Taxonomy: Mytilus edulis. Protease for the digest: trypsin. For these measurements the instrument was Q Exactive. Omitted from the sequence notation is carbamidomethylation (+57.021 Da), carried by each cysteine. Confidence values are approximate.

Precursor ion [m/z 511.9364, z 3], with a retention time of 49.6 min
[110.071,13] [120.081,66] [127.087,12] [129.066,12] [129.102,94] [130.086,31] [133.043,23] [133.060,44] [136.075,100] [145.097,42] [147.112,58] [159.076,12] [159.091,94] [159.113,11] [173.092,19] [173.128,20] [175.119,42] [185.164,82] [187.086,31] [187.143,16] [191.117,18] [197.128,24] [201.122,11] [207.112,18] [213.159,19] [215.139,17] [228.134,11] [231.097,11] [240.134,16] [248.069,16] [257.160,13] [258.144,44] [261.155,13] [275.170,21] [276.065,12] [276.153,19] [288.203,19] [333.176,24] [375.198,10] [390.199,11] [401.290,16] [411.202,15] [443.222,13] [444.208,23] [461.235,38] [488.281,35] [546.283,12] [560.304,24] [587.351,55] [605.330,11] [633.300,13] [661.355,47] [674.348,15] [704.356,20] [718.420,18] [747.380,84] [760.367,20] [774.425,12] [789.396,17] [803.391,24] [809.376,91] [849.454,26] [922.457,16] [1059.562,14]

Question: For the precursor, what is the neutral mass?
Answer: That works out to 1532.787 Da: (m/z − 1.00728) × 3.

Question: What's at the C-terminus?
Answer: K (lysine).

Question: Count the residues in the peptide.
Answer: 14 residues.

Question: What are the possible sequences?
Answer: VSCKDGILTVQGEK
Assignment confidence: firm

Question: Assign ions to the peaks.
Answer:
129.102	y1-H2O
130.086	y1-NH3
133.043	Imm-C(cam)
147.112	y1
159.113	a2
258.144	y2-H2O
276.153	y2
333.176	y3
443.222	y4-H2O
444.208	y4-NH3
461.235	y4
560.304	y5
661.355	y6
674.348	y12^2+
760.367	b7
774.425	y7
1059.562	y10

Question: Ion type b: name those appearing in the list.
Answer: b7.